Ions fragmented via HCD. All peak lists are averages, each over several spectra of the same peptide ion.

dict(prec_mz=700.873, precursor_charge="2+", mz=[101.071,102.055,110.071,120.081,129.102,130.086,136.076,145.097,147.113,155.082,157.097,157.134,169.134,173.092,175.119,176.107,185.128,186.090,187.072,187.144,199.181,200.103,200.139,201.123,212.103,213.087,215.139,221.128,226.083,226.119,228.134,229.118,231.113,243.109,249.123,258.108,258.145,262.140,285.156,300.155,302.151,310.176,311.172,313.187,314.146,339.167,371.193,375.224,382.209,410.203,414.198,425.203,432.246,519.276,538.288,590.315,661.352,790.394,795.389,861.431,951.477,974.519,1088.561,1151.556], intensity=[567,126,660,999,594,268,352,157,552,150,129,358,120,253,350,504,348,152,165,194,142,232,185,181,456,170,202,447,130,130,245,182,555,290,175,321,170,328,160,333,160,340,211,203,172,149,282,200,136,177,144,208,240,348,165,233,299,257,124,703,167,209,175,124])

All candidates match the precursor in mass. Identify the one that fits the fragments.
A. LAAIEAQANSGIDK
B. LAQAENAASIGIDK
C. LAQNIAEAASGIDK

C fits best. Tally of matched b and y ions: 6 for A, 7 for B and 13 for C.

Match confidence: high, 99%
Ions assigned: 147.113: y1, 262.140: y2, 375.224: y3, 432.246: y4, 519.276: y5, 590.315: y6, 661.352: y7, 790.394: y8, 861.431: y9, 974.519: y10, 1088.561: y11, 185.128: b2, 313.187: b3, 129.102: y1-H2O, 130.086: y1-NH3, 410.203: b4-NH3, 157.134: a2, 258.145: SGI internal, 314.146: AQN internal, 101.071: Q immonium, 102.055: E immonium